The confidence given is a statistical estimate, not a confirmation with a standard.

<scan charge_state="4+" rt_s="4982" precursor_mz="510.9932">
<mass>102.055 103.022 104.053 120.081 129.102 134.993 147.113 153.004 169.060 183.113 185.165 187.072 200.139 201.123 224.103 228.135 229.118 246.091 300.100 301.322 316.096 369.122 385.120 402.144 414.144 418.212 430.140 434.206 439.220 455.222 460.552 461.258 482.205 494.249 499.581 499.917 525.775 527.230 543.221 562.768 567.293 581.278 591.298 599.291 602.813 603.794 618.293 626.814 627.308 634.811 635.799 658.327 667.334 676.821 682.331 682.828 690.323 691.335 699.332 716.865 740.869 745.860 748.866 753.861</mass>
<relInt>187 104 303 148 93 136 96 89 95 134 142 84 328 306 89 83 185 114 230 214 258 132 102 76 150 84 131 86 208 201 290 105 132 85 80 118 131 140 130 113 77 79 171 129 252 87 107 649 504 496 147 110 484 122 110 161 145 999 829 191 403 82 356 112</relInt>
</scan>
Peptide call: EGMNIVEAM[+15.9949]ERFGSRNGK [0.50]; or EGM[+15.9949]NIVEAMERFGSRNGK [0.35]
Localization is not certain.
Source protein: Peptidyl-prolyl cis-trans isomerase A (Ppia, P17742)
Residues: 134-151
Peaks accounted for, assuming the first: 102.055 is a1 | 104.053 is imm M | 120.081 is imm F | 129.102 is y1-H2O | 147.113 is y1 | 169.060 is b2-H2O | 187.072 is b2 | 300.100 is b3-H2O | 414.144 is b4-H2O | 461.258 is y8++ | 499.581 is y13+++ | 499.917 is y13+++ isotope | 525.775 is y9++ | 527.230 is b5-H2O | 567.293 is y10-CH4SO++ | 599.291 is y10++ | 602.813 is y11-CH4SO++ | 634.811 is y11++ | 667.334 is y12-CH4SO++ | 690.323 is y12-H2O++ | 699.332 is y12++ | 716.865 is y13-CH4SO++ | 748.866 is y13++

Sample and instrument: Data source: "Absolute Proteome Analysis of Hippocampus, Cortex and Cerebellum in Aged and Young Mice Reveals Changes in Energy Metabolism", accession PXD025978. Organism of origin: Mus musculus. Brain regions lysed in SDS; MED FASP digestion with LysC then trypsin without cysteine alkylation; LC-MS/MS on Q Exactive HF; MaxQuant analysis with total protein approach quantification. The sample: strain: C57BL/10J; extract: SDS lysate, MED FASP LysC and trypsin digest. Enzymatic digestion was performed using trypsin. Setup: Q Exactive HF, HCD.